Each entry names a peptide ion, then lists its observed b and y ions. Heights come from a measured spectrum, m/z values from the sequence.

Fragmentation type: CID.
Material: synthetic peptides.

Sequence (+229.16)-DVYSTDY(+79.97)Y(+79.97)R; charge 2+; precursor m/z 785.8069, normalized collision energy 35
345.197|42 = b_1
388.606|1 = y_4²⁺
418.149|7 = y_2
444.266|22 = b_2
564.178|4 = y_7²⁺
607.329|42 = b_3
613.712|3 = y_8²⁺
661.178|50 = y_3
694.361|12 = b_4
776.205|100 = y_4
795.409|5 = b_5
877.253|10 = y_5
910.436|44 = b_6
964.285|25 = y_6
1127.348|22 = y_7
1153.465|6 = b_7
1226.417|19 = y_8
1396.495|6 = b_8

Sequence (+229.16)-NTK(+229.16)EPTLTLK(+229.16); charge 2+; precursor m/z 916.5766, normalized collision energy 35
344.213|4 = b_1
376.276|31 = y_1
445.261|6 = b_2
489.360|13 = y_2
514.811|3 = b_5²⁺
565.335|8 = b_6²⁺
590.407|26 = y_3
621.877|6 = b_7²⁺
672.400|12 = b_8²⁺
694.450|10 = y_8²⁺
703.492|13 = y_4
728.942|9 = b_9²⁺
744.974|13 = y_9²⁺
802.519|33 = b_3
804.539|1 = y_5
901.592|100 = y_6
931.561|67 = b_4
1028.614|5 = b_5
1030.635|23 = y_7
1129.662|11 = b_6
1242.746|19 = b_7
1343.793|12 = b_8
1387.892|9 = y_8
1456.878|23 = b_9
1488.940|10 = y_9

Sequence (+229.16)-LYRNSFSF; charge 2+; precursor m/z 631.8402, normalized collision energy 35
253.118|14 = y_2
343.254|12 = b_1
388.734|13 = b_4²⁺
400.187|4 = y_3
432.250|11 = b_5²⁺
487.219|2 = y_4
505.785|37 = b_6²⁺
506.318|18 = b_2
549.301|100 = b_7²⁺
601.262|16 = y_5
662.419|7 = b_3
757.363|7 = y_6
776.462|4 = b_4
863.494|3 = b_5
920.426|26 = y_7
1010.562|9 = b_6
1097.594|5 = b_7

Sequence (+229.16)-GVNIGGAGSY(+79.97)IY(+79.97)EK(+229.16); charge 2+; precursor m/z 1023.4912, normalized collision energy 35
287.192|3 = b_1
376.276|100 = y_1
386.260|17 = b_2
500.303|38 = b_3
505.318|10 = y_2
613.387|49 = b_4
660.280|4 = y_8²⁺
670.409|35 = b_5
688.791|9 = y_9²⁺
717.301|9 = y_10²⁺
727.430|60 = b_6
748.348|34 = y_3
773.843|8 = y_11²⁺
798.467|76 = b_7
830.865|13 = y_12²⁺
855.489|18 = b_8
861.432|35 = y_4
880.399|9 = y_13²⁺
942.521|73 = b_9
1104.462|18 = y_5
1185.550|17 = b_10
1191.494|19 = y_6
1248.515|36 = y_7
1298.634|14 = b_11
1319.552|18 = y_8
1376.574|17 = y_9
1433.595|34 = y_10
1541.664|6 = b_12
1546.679|13 = y_11
1660.722|9 = y_12
1670.707|28 = b_13
1759.791|4 = y_13

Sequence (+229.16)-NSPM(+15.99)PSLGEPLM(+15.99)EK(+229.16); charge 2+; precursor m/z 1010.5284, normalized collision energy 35
376.276|43 = y_1
431.245|43 = b_2
505.318|14 = y_2
528.298|14 = b_3
675.333|43 = b_4
795.409|14 = y_12²⁺
838.925|14 = y_13²⁺
862.491|100 = y_5
972.502|57 = b_7
991.533|29 = y_6
1048.555|57 = y_7
1158.566|71 = b_9
1345.724|57 = y_10
1589.812|43 = y_12
1644.781|29 = b_13
1676.844|14 = y_13

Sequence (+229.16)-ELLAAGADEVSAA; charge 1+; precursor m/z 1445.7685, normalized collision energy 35
472.297|33 = b_2
585.381|70 = b_3
656.418|85 = b_4
727.455|70 = b_5
784.477|39 = b_6
855.514|39 = b_7
970.541|100 = b_8
1099.583|91 = b_9
1198.652|58 = b_10
1285.684|18 = b_11
1356.721|9 = b_12

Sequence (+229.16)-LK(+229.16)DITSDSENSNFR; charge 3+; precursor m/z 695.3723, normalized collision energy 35
343.254|4 = b_1
350.760|5 = b_2²⁺
408.273|100 = b_3²⁺
464.815|13 = b_4²⁺
484.707|1 = y_8²⁺
515.339|14 = b_5²⁺
523.262|2 = y_4
558.855|6 = b_6²⁺
616.369|79 = b_7²⁺
635.289|1 = y_11²⁺
637.305|16 = y_5
659.885|11 = b_8²⁺
724.406|18 = b_9²⁺
766.348|3 = y_6
781.427|6 = b_10²⁺
815.539|6 = b_3
824.943|6 = b_11²⁺
853.380|42 = y_7
871.431|10 = y_13²⁺
881.965|15 = b_12²⁺
928.623|6 = b_4
955.499|14 = b_13²⁺
968.407|6 = y_8
1055.439|9 = y_9
1156.487|11 = y_10
1231.730|2 = b_7
1269.571|26 = y_11
1384.598|1 = y_12

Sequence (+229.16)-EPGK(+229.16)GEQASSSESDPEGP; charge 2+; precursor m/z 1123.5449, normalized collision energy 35
359.213|2 = b_1
399.187|2 = y_4
823.425|5 = b_12²⁺
866.941|2 = b_13²⁺
870.545|1 = b_4
924.455|100 = b_14²⁺
944.442|3 = y_17²⁺
972.981|1 = b_15²⁺
1037.502|17 = b_16²⁺
1056.609|2 = b_6
1066.013|10 = b_17²⁺
1184.668|2 = b_7
1255.705|2 = b_8
1342.737|2 = b_9
1645.843|1 = b_12
1847.902|7 = b_14
1887.877|1 = y_17